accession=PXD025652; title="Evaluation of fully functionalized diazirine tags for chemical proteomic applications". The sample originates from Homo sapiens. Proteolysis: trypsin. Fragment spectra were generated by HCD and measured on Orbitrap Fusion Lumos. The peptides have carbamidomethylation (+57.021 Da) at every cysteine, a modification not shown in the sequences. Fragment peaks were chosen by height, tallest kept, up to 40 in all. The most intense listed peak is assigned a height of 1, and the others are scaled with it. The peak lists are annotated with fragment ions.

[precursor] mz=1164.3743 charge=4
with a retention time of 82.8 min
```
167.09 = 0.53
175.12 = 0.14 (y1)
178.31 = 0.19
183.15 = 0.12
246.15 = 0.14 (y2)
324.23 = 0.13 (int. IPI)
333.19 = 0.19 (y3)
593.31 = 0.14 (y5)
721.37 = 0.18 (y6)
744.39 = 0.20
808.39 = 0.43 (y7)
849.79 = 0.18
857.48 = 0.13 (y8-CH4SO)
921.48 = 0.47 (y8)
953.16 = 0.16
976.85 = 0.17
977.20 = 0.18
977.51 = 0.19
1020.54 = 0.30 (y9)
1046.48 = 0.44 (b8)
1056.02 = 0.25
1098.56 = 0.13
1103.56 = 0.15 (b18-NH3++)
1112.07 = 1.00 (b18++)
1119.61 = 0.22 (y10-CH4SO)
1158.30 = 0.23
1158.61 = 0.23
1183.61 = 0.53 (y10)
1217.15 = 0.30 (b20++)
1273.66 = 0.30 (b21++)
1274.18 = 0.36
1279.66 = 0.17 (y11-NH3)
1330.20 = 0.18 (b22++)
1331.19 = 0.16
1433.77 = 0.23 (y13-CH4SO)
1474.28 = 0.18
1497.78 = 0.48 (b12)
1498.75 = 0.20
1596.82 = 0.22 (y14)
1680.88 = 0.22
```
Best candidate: YRGQYNTYPIKLFYTSNIPIILQSALVSNLYVISQM(+15.99)LSAR
Match confidence: very likely, 90%
Mods: oxidation on M36; Chemical formula: C215H337N53O60S; Matched intensity: 62%; Bonds covered: 16 of 39; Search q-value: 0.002; Neutral mass: 4653.468 Da; Residues whose order the peaks leave open: Y1-Y8, P9-L12, F13-I18, P19-I20, Q23-L26, V27-L30, M36-L37